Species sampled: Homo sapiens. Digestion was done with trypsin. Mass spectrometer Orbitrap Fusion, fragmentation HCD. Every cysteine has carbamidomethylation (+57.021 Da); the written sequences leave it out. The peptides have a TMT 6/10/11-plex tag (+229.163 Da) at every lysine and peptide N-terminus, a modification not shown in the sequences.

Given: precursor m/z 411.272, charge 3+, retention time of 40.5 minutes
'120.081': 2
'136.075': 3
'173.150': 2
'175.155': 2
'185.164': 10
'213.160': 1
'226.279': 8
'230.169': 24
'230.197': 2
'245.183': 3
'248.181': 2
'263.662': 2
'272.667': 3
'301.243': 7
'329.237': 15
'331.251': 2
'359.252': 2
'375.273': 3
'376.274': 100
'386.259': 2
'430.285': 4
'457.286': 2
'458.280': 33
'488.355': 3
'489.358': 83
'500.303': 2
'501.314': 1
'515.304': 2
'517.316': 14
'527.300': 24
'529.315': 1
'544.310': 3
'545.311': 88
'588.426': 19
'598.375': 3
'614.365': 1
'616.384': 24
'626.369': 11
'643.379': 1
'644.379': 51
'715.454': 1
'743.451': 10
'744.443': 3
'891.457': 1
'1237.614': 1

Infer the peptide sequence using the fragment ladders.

Neutral precursor mass: 1230.794 Da, from m/z 411.272 at charge 3+.

Stepping through the y ions from the C-terminus, beginning from water plus a proton (19.018):
y1 376.274: +357.256 = K(+229.16)
y2 489.358: +113.084 = L/I
y3 588.426: +99.068 = V
Intact peptide (MH+) less the final y ion: 643.38 = a gap, left open

b ladder, starting at 1.007 for a proton, read from the N-terminus:
b1 329.237: +328.230 = V with the terminal +229.16
b2 458.280: +129.043 = E
b3 545.311: +87.031 = S
b4 644.379: +99.068 = V
b5 743.451: +99.072 = V
Beyond the last b ion, up to the whole peptide (MH+, less water): 470.34 = a gap that fits K(+229.16) + L/I (order open)

We match the spectrum to VESVVIK, calculated mass 1230.795 Da. Caveat: nothing in these steps tells L from I.

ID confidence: 98%
Identified fragments: 185.164 is internal VI-CO; 213.160 is internal VI; 230.169 is cleaved tag; 245.183 is y2^2; 301.243 is a1; 329.237 is b1; 376.274 is y1; 430.285 is a2; 458.280 is b2; 489.358 is y2; 517.316 is a3; 527.300 is b3-H2O; 545.311 is b3; 588.426 is y3; 616.384 is a4; 626.369 is b4-H2O; 644.379 is b4; 715.454 is a5; 743.451 is b5